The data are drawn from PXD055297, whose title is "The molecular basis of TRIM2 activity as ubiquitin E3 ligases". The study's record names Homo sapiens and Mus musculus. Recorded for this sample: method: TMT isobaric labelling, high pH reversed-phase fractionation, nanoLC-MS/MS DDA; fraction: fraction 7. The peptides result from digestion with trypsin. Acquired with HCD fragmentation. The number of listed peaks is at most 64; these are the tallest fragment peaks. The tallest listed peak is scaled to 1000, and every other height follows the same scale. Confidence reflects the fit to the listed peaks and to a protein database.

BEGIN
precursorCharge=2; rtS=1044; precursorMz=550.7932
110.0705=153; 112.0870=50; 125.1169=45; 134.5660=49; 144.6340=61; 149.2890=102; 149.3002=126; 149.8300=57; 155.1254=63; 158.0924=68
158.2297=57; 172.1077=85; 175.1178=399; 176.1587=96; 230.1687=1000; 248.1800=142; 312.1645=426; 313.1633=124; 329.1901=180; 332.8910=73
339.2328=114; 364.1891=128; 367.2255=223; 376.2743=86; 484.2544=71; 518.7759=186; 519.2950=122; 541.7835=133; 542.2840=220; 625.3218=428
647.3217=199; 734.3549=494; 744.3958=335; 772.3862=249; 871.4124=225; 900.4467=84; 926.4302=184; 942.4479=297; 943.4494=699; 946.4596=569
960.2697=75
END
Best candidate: [TMT6plex]-HSGNFPGR (fairly confident)
Modified residues: a TMT 6/10/11-plex tag on the N-terminus | Mass error: -0.7 ppm | Backbone bonds with an ion: 5 of 7 | Precursor neutral mass: 1099.572 Da | Order taken from the database: G3-N4, P6-G7
Peak annotations:
whole tag 230.1687
y7+ 734.3549
b4+ 625.3218
y3-NH3+ 312.1645
y1+ 175.1178
a5+ 744.3958
b5+ 772.3862
b1+ 367.2255
y6+ 647.3217
y3+ 329.1901
H immonium 110.0705
parent-H2O++ 541.7835
b4++ 313.1633
a1+ 339.2328
y1-NH3+ 158.0924
R-NH3 immonium 112.0870